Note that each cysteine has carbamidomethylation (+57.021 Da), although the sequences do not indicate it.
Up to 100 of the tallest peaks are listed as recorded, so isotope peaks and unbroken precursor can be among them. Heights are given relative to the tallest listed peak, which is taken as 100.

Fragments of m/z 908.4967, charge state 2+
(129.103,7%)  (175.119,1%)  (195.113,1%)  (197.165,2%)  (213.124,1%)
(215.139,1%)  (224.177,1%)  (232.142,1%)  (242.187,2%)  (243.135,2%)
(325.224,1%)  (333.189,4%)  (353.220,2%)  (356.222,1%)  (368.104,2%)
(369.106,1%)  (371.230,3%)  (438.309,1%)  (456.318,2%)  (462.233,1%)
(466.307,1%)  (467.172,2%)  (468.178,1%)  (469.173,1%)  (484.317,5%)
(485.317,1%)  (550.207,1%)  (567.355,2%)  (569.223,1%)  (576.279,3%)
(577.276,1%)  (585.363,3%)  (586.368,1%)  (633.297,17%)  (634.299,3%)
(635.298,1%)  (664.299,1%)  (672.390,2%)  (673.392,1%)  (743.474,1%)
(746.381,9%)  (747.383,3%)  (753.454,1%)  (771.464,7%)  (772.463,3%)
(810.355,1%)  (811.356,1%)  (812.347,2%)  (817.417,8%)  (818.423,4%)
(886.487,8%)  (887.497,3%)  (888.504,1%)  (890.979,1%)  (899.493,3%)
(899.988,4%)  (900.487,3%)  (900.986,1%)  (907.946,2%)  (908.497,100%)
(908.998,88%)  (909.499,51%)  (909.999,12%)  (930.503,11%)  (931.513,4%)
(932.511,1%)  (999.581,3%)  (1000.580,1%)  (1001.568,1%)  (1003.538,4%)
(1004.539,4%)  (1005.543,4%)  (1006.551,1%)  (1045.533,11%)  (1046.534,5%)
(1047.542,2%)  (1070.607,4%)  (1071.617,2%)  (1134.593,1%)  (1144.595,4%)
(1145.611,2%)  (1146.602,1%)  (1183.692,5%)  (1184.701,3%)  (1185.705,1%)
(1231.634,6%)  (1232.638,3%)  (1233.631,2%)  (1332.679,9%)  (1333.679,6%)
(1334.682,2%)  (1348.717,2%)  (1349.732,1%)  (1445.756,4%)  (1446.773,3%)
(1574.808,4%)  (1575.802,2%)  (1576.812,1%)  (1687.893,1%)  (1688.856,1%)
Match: KIEITSVDLALGNETGR (99%)
PTMs: none | Intensity explained: 90% | Bond coverage: 16 of 16 | From protein: Trafficking protein particle complex subunit 11 (TRAPPC11, Q7Z392) | Location: 681-697 | Organism: Homo sapiens | Measured neutral mass: 1814.979 Da | Order not shown by the fragments: none
Fragment matches: y1 175.119 | internal-IT 215.139 | b2-H2O 224.177 | y2 232.142 | b2 242.187 | internal-IE 243.135 | y3 333.189 | b3-H2O 353.220 | internal-IEI 356.222 | b3 371.230 | a4 456.318 | y4 462.233 | b4-H2O 466.307 | b4 484.317 | b4 13C 485.317 | b5-H2O 567.355 | y5 576.279 | b5 585.363 | b5 13C 586.368 | y6 633.297 | y6 13C 634.299 | y6 13C2 635.298 | b6 672.390 | b6 13C 673.392 | y7 746.381 | y7 13C 747.383 | b7-H2O 753.454 | b7 771.464 | b7 13C 772.463 | y8 817.417 | y8 13C 818.423 | b8 886.487 | b8 13C 887.497 | b8 13C2 888.504 | precursor-H2O^2 899.493 | precursor-NH3^2 899.988 | precursor-NH3^2 13C 900.487 | precursor-NH3^2 13C2 900.986 | precursor^2 908.497 | precursor^2 13C 908.998 | precursor^2 13C2 909.499 | precursor^2 13C3 909.999 | y9 930.503 | y9 13C 931.513 | y9 13C2 932.511 | b9 999.581 | b9 13C 1000.580 | y10 1045.533 | y10 13C 1046.534 | y10 13C2 1047.542 | b10 1070.607 | b10 13C 1071.617 | y11 1144.595 | b11 1183.692 | b11 13C 1184.701 | b11 13C2 1185.705 | y12 1231.634 | y12 13C 1232.638 | y12 13C2 1233.631 | y13 1332.679 | y13 13C 1333.679 | y13 13C2 1334.682 | y14 1445.756 | y15 1574.808 | y15 13C 1575.802 | y15 13C2 1576.812 | y16 1687.893

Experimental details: In terms of species, the sample is from Homo sapiens. Protease: trypsin. The method of fragmentation was HCD.